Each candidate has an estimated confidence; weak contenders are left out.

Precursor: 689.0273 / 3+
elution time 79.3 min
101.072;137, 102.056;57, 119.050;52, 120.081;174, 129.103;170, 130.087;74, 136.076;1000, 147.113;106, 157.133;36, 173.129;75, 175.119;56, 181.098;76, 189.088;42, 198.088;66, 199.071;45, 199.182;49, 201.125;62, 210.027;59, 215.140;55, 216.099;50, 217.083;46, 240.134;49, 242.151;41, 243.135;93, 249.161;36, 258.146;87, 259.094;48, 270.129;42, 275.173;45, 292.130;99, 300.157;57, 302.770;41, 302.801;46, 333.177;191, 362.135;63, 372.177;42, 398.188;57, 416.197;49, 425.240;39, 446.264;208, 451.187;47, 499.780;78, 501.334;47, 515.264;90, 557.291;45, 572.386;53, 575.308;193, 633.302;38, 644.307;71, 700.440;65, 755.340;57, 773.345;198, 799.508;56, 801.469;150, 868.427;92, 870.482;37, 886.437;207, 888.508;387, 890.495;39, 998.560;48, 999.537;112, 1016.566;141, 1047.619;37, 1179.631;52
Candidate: [+27.9949]-MKQVEELYQSLLELGEK, likely; else MK[+27.9949]QVEELYQSLLELGEK, unlikely
Labelled peaks (best match): [(147.113, "y(1)"), (333.177, "y(3)"), (446.264, "y(4)"), (575.308, "y(5)"), (801.469, "y(7)"), (888.508, "y(8)"), (1016.566, "y(9)"), (1179.631, "y(10)"), (416.197, "b(3)"), (515.264, "b(4)"), (644.307, "b(5)"), (773.345, "b(6)"), (886.437, "b(7)"), (129.103, "y(1)-H2O"), (130.087, "y(1)-NH3"), (258.146, "y(2)-H2O"), (557.291, "y(5)-H2O"), (998.560, "y(9)-H2O"), (999.537, "y(9)-NH3"), (499.780, "y(9)-H2O(2+)"), (270.129, "b(2)-H2O"), (398.188, "b(3)-H2O"), (755.340, "b(6)-H2O"), (868.427, "b(7)-H2O"), (173.129, "SL-CO internal"), (198.088, "QS-H2O internal"), (201.125, "SL internal"), (215.140, "EL-CO internal"), (216.099, "QS internal"), (243.135, "EL internal"), (259.094, "EE internal"), (292.130, "YQ internal"), (300.157, "ELG internal"), (372.177, "EEL internal"), (101.072, "immonium Q"), (102.056, "immonium E"), (136.076, "immonium Y")]

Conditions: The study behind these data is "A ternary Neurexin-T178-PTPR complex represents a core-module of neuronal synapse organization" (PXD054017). Species listed for the study: Mus musculus and Rattus norvegicus. Digestion protease: trypsin. Precursor fragmentation: HCD.